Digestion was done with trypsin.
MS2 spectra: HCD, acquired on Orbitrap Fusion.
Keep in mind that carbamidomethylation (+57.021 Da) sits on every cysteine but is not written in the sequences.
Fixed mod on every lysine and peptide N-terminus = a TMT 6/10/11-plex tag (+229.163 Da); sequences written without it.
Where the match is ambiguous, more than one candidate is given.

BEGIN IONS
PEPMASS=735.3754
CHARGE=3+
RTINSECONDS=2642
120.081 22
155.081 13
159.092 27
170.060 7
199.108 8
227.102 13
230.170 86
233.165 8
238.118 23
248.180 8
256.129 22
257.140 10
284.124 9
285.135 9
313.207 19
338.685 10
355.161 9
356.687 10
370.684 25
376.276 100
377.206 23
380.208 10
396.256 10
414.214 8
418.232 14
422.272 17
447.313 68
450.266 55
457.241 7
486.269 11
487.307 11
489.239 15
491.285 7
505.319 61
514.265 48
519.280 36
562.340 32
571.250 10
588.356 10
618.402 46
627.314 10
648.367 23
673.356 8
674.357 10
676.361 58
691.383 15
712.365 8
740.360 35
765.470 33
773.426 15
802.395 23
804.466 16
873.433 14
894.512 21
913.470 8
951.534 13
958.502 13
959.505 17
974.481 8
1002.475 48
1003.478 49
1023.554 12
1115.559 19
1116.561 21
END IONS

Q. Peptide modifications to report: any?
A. Yes: oxidation on M1.

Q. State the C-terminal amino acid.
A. It is lysine (K).

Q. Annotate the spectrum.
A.
imm. F 120.081
imm. W 159.092
whole tag 230.170
internal-PGT-H2O 238.118
internal-PGT 256.129
internal-EPG 284.124
b4²⁺ 370.684
y1 376.276
b1 377.206
b2-CH4SO 450.266
a2 486.269
y2-H2O 487.307
b7-H2O²⁺ 489.239
y2 505.319
b2 514.265
internal-PGTWE 571.250
y3 618.402
b4-CH4SO 676.361
a4 712.365
b4 740.360
y4 765.470
y5 894.512
y6 1023.554

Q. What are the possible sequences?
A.
  M[Oxidation]HPEPGTWEEFLEK 0.99

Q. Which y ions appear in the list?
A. y1, y2, y3, y4, y5 and y6.